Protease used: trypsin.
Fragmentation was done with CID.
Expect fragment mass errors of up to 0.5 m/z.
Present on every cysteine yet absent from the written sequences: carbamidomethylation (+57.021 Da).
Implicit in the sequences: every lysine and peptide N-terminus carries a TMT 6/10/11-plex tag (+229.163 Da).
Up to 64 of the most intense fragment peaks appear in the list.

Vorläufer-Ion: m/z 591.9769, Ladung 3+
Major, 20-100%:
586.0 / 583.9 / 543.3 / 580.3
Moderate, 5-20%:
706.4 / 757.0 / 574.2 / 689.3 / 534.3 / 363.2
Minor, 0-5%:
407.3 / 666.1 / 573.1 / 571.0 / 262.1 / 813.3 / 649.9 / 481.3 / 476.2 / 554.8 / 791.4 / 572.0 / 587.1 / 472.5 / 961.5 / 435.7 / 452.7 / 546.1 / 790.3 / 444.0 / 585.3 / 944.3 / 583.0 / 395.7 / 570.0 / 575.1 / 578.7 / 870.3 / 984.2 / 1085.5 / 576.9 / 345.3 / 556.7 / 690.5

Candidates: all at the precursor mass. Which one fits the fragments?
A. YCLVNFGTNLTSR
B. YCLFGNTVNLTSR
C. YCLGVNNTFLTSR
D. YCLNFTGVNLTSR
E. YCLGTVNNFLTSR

B (YCLFGNTVNLTSR). Totals of matched b and y ions: 5 for A, 16 for B, 5 for C, 8 for D and 5 for E.

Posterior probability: 99%
What each peak is: 262.1 y2; 363.2 y3; 407.3 b4 2+; 476.2 y4; 481.3 y9 2+; 534.3 b7-H2O 2+; 543.3 b7 2+; 554.8 y10 2+; 583.9 b8-H2O 2+; 586.0 p-H2O 3+; 649.9 b9 2+; 689.3 y6; 706.4 b10 2+; 757.0 b11 2+; 791.4 b12-H2O 2+; 813.3 b4; 961.5 y9; 1085.5 b7